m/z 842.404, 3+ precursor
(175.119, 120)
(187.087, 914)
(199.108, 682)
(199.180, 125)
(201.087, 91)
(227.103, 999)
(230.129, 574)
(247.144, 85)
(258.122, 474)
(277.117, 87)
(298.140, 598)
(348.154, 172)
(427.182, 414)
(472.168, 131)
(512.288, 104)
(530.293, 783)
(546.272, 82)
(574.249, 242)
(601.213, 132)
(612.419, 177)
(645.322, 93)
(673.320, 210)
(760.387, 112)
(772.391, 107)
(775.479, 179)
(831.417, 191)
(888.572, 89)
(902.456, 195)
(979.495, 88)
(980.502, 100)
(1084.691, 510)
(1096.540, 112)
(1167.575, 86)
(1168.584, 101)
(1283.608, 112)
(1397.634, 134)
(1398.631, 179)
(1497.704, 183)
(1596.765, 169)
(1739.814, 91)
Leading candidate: AWPEAEFVVVDDAGHAATEPGTQK
Match probability: 90%
Lower-ranked matches: none
Modifications: none; Elemental formula: C112H165N29O38; Monoisotopic mass: 2524.1870 Da; Intensity explained: 47%; Neutral mass: 2524.190 Da
Labelled peaks:
a2	230.129
b2	258.122
int PEA	298.140
int AEF	348.154
int PEAE	427.182
y5-18	512.288
y5	530.293
int PEAEF	574.249
int PEAEFV	673.320
y7	760.387
y8	831.417
y9	902.456
y11	1096.540
y12	1167.575
y12 13C	1168.584
y14	1397.634
y14 13C	1398.631

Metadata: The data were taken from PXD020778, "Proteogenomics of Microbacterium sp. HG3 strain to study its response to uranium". The origin of the sample is Microbacterium sp. Recorded for this sample: strain: HG3. Proteolytic enzyme: trypsin. What were the spectra measured on? Q Exactive HF.